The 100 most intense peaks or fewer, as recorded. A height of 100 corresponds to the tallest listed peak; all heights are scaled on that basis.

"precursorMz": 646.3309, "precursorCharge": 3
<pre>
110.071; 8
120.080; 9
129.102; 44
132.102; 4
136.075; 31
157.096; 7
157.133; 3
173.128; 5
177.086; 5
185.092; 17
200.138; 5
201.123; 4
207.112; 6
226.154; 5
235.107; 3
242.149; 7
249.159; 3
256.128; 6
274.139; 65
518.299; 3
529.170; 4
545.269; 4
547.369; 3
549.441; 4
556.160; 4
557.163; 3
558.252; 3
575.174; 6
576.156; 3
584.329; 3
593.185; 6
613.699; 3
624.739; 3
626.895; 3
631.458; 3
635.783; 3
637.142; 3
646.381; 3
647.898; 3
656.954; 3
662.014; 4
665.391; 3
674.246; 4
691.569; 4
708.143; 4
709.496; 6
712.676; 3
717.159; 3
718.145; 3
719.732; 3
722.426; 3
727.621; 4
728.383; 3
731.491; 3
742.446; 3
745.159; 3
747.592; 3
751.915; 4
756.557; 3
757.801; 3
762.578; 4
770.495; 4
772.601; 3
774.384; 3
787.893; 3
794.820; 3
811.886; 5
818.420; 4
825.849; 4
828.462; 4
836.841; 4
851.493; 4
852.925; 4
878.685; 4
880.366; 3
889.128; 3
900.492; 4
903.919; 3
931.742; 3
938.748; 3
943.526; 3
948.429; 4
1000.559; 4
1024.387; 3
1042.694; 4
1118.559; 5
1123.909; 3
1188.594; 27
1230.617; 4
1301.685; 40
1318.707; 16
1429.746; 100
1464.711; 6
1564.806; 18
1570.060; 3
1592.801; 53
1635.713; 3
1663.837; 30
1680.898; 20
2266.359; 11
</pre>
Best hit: AKENDFDRLVLQYAPSA
Confidence: 99%
Next best: none found
Theoretical neutral mass: 1935.9690 Da; Precursor mass error: +0.9 ppm; Share of listed intensity explained: 54%; Backbone bonds with an ion: 9 of 16; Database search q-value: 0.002; Neutral mass: 1935.971 Da; Order not shown by the fragments: A1-K2, E3-D5, F6-L9, S16-A17
Fragment annotation:
m/z 120.080: imm(F)
m/z 136.075: imm(Y)
m/z 157.096: internal PS-CO
m/z 177.086: y2
m/z 185.092: internal PS
m/z 200.138: b2
m/z 207.112: internal YA-CO
m/z 235.107: internal YA
m/z 242.149: internal LQ
m/z 256.128: y3-H2O
m/z 274.139: y3
m/z 545.269: b9++
m/z 558.252: b5
m/z 787.893: b13-H2O++
m/z 943.526: y9-H2O
m/z 1188.594: b10
m/z 1301.685: b11
m/z 1429.746: b12
m/z 1564.806: a13
m/z 1592.801: b13
m/z 1663.837: b14

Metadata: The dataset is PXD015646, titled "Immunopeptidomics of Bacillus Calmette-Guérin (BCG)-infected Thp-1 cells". Digestion: none; peptides measured without protease treatment. Acquisition was done on Orbitrap Fusion Lumos.